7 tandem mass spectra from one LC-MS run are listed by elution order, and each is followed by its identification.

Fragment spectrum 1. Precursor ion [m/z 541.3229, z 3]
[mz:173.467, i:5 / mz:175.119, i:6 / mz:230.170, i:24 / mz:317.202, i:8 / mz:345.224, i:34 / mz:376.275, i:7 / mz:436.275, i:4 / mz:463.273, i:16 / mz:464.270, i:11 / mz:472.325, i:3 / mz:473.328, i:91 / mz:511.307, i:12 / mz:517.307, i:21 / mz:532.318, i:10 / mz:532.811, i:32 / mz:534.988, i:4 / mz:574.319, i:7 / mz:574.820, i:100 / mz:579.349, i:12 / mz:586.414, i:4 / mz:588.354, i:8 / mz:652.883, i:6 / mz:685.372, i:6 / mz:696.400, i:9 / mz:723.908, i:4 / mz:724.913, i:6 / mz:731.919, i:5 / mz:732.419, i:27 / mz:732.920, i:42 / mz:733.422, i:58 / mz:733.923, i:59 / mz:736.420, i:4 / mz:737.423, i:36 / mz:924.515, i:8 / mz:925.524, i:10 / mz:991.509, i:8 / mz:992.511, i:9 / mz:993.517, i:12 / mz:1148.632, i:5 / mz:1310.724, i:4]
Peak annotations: 376.275 -> y1 +K(tmt); 473.328 -> y2 +P; 588.354 -> y3 +D; 579.349 -> y6^2+ +PK(tmt)D; 652.883 -> y7^2+ +F; 317.202 -> b1 +(tmt)-S; 464.270 -> b2 +F; 517.307 -> b5^2+ +PK(tmt)D; 1148.632 -> b6 +D; 574.820 -> b6^2+; 685.372 -> y4-18; 436.275 -> a2; 534.988 -> precursor-18^3+; 230.170 -> whole tag
Plausible peptides:
  (tmt)-SFPK(tmt)DDPK(tmt) picked at isotope +1 (confidence 99%)
Monoisotopic mass: 1619.9491 Da

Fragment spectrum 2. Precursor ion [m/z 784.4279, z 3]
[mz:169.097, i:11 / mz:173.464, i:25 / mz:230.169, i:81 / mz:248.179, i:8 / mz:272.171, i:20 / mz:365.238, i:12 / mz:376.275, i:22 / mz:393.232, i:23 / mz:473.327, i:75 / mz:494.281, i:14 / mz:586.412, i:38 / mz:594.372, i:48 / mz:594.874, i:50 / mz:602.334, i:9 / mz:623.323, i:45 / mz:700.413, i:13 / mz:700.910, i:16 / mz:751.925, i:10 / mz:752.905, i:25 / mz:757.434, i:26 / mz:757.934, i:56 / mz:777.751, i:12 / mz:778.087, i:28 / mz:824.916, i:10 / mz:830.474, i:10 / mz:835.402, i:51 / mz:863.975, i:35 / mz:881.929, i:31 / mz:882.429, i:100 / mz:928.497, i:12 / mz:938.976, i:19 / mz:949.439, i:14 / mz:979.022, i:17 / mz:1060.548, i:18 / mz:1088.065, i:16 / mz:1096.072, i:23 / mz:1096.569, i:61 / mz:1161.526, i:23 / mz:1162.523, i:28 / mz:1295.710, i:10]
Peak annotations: 376.275 -> y1 +K(tmt); 473.327 -> y2 +P; 586.412 -> y3 +I; 830.474 -> y5 +ED; 594.372 -> y6^2+ +K(tmt); 700.413 -> y8^2+ +PD; 757.434 -> y9^2+ +N; 393.232 -> b1 +(tmt)-Y; 494.281 -> b2 +T; 623.323 -> b3 +E; 835.402 -> b5 +PD; 949.439 -> b6 +N; 1161.526 -> b8 +PD; 881.929 -> b11^2+ +K(tmt)ED; 365.238 -> a1; 777.751 -> precursor-17^3+; 602.334 -> int DK(tmt)E; 230.169 -> whole tag; 594.874 -> y6^2+ isotope; 700.910 -> y8^2+ isotope; 757.934 -> y9^2+ isotope; 778.087 -> precursor-17^3+ isotope; 882.429 -> b11^2+ isotope; 1162.523 -> b8 isotope
Plausible peptides:
  (tmt)-YTEPDNPDK(tmt)EDIPK(tmt) picked at isotope +3 (confidence 99%)
Monoisotopic mass: 2347.2516 Da

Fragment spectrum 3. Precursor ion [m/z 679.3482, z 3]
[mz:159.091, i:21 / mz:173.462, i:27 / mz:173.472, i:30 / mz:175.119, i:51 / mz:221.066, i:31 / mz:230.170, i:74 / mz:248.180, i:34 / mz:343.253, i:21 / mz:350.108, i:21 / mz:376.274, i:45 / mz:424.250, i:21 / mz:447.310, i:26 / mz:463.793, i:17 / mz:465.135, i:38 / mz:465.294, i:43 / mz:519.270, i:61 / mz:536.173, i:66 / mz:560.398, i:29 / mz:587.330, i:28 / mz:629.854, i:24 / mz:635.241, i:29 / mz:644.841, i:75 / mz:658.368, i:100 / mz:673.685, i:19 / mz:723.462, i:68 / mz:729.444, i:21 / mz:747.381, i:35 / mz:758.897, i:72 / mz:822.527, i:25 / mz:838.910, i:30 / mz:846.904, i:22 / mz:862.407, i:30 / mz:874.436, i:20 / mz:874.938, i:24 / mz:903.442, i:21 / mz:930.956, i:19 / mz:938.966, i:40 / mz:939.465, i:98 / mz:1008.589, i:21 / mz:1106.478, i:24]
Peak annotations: 175.119 -> y1 +R; 519.270 -> y4 +C(cam)AI; 747.381 -> y6 +LD; 862.407 -> y7 +D; 1106.478 -> y9 +ED; 846.904 -> y12^2+ +NK(tmt)D; 343.253 -> b1 +(tmt)-I; 465.294 -> b4^2+ +NK(tmt)D; 587.330 -> b6^2+ +ED; 644.841 -> b7^2+ +D; 758.897 -> b9^2+ +LD; 838.910 -> b10^2+ +C(cam); 874.436 -> b11^2+ +A; 230.170 -> whole tag; 874.938 -> b11^2+ isotope
Plausible peptides:
  (tmt)-INK(tmt)DEDDLDC(cam)AIR picked at isotope +1 (confidence 90%)
Monoisotopic mass: 2034.0457 Da

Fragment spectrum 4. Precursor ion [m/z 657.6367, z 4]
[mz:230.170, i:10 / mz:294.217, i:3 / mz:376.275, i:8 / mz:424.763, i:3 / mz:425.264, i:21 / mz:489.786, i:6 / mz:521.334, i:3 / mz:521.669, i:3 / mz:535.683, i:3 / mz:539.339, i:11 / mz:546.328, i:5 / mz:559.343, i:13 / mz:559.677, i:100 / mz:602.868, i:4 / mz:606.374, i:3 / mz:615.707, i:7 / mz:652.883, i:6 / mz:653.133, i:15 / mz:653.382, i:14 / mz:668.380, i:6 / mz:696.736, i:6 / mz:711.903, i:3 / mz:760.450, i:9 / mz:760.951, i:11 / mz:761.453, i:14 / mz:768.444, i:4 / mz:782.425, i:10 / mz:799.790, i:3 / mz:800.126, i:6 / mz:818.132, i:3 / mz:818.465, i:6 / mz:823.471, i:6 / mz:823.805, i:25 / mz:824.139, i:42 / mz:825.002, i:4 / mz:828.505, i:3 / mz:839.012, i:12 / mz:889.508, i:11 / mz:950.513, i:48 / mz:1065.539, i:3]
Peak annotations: 376.275 -> y1 +K(tmt); 539.339 -> y2 +Y; 668.380 -> y3 +E; 782.425 -> y4 +N; 950.513 -> y6 +PA; 1065.539 -> y7 +D; 711.903 -> y8^2+ +K(tmt); 768.444 -> y9^2+ +L; 889.508 -> y11^2+ +EL; 294.217 -> b1^2+ +(tmt)-K(tmt); 425.264 -> b3^2+ +FD; 489.786 -> b4^2+ +E; 546.328 -> b5^2+ +L; 602.868 -> b6^2+ +L; 521.334 -> b7^3+ +K(tmt); 839.012 -> b8^2+ +D; 559.677 -> b8^3+; 615.707 -> b10^3+ +PA; 696.736 -> b12^3+ +NE; 652.883 -> precursor-18^4+; 653.133 -> precursor-17^4+; 230.170 -> whole tag; 521.669 -> b7^3+ isotope; 653.382 -> precursor-17^4+ isotope
Plausible peptides:
  (tmt)-K(tmt)FDELLK(tmt)DPANEYK(tmt) picked at isotope +1 (confidence 99%)
Monoisotopic mass: 2625.5189 Da

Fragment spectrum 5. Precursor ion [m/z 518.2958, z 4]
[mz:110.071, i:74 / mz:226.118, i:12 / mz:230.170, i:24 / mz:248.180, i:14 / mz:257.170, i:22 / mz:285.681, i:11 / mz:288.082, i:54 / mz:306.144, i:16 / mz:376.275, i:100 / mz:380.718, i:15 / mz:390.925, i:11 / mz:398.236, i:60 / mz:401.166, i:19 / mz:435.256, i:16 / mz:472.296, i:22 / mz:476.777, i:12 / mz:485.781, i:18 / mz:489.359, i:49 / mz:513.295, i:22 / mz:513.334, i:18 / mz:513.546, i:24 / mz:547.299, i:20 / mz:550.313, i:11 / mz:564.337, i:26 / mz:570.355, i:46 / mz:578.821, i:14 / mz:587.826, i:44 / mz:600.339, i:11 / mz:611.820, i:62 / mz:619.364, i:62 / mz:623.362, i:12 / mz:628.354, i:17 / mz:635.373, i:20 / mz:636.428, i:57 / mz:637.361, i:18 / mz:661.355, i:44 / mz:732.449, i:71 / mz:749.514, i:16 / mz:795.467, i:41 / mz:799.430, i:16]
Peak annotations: 376.275 -> y1 +K(tmt); 513.334 -> y2 +H; 257.170 -> y2^2+; 570.355 -> y3 +G; 285.681 -> y3^2+; 795.467 -> y5 +PQ; 398.236 -> y5^2+; 600.339 -> y9^2+; 472.296 -> b2 +(tmt)-EL; 619.364 -> b3 +F; 732.449 -> b4 +L; 435.256 -> b5^2+ +H; 485.781 -> b6^2+ +T; 587.826 -> b8^2+ +FG; 637.361 -> b9^2+ +V; 476.777 -> b6-18^2+; 550.313 -> b7-18^2+; 578.821 -> b8-18^2+; 628.354 -> b9-18^2+; 513.295 -> precursor-18^4+; 513.546 -> precursor-17^4+; 226.118 -> int PQ; 306.144 -> int TFG; 110.071 -> imm H; 230.170 -> whole tag
Plausible peptides:
  (tmt)-ELFLHTFGVPQGHK(tmt) picked at isotope +2 (confidence 90%)
Monoisotopic mass: 2067.1671 Da

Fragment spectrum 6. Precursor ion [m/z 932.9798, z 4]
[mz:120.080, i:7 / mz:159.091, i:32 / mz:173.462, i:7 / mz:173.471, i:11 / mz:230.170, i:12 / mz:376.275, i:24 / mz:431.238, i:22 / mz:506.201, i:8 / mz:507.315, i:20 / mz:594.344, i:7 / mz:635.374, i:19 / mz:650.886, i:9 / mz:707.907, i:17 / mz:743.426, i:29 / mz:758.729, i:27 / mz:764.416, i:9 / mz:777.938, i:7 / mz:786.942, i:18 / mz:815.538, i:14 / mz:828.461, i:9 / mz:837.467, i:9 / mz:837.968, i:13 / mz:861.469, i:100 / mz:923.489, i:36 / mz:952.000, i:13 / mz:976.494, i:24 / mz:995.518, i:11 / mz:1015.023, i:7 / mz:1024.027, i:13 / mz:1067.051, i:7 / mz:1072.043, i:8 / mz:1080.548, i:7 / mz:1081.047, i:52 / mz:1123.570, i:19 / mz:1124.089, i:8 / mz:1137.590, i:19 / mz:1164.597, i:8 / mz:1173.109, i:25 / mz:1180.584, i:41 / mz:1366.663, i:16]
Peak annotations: 376.275 -> y1 +K(tmt); 507.315 -> y2 +M; 635.374 -> y3 +Q; 764.416 -> y4 +E; 861.469 -> y5 +P; 431.238 -> y5^2+; 976.494 -> y6 +D; 1123.570 -> y7 +F; 1180.584 -> y8 +G; 815.538 -> b3 +(tmt)-IK(tmt)D; 594.344 -> b6^2+ +WEG; 650.886 -> b7^2+ +I; 707.907 -> b8^2+ +N; 743.426 -> b9^2+ +A; 786.942 -> b10^2+ +S; 837.467 -> b11^2+ +T; 923.489 -> b13^2+ +GD; 952.000 -> b14^2+ +G; 995.518 -> b15^2+ +S; 1024.027 -> b16^2+ +G; 1081.047 -> b17^2+ +N; 1137.590 -> b18^2+ +L; 1173.109 -> b19^2+ +A; 777.938 -> b10-18^2+; 828.461 -> b11-18^2+; 1015.023 -> b16-18^2+; 1072.043 -> b17-18^2+; 1164.597 -> b19-17^2+; 120.080 -> imm F; 159.091 -> imm W; 230.170 -> whole tag; 837.968 -> b11^2+ isotope
Plausible peptides:
  (tmt)-IK(tmt)DWEGINASTGDGSGNLAW(ox)GFDPEQMK(tmt) picked at isotope +2 (confidence 90%)
Monoisotopic mass: 3725.8604 Da

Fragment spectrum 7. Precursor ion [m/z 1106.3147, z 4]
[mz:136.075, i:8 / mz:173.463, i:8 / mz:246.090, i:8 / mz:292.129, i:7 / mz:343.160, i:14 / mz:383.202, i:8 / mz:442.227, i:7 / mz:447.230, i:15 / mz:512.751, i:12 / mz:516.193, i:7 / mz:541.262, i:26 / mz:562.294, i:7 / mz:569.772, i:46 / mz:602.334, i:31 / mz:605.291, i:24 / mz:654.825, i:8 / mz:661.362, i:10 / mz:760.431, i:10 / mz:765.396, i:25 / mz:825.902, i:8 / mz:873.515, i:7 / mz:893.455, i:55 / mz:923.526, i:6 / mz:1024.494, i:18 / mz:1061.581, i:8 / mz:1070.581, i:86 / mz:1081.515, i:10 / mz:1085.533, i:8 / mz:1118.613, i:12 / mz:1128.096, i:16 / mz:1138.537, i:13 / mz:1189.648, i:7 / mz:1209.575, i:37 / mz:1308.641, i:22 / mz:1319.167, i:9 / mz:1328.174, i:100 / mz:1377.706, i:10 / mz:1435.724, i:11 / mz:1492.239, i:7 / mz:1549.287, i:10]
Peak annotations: 562.294 -> y5; 661.362 -> y6 +V; 760.431 -> y7 +V; 873.515 -> y8 +L; 1118.613 -> y11 +GST; 1189.648 -> y12 +A; 1070.581 -> y18^2+; 1128.096 -> y19^2+ +D; 602.334 -> b4; 765.396 -> b5 +Y; 893.455 -> b6 +Q; 1024.494 -> b7 +M; 1081.515 -> b8 +G; 1138.537 -> b9 +G; 1209.575 -> b10 +A; 1308.641 -> b11 +V; 246.090 -> int MGG; 292.129 -> int YQ; 343.160 -> int LND; 442.227 -> int VLND; 136.075 -> imm Y
Plausible peptides:
  (tmt)-ESGVYQMGGAVLNDVP(ox)TSDDPK(tmt)DFSFAGSTLVVQATSR picked at isotope +2 (confidence 90%)
Monoisotopic mass: 4419.1946 Da

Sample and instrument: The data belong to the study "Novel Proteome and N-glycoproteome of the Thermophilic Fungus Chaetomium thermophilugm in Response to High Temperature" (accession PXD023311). The biological source of the sample is Thermochaetoides thermophila. Conditions of this sample: strain: CGMCC 3.17990; material: mycelium; medium: CCM medium; time: 3 days growth; temperature: 30, 50 and 55 °C mixed in one TMT set; fraction: 4. Peptides were generated by digestion with trypsin. Tandem mass spectra were obtained on Q Exactive Plus by means of HCD fragmentation.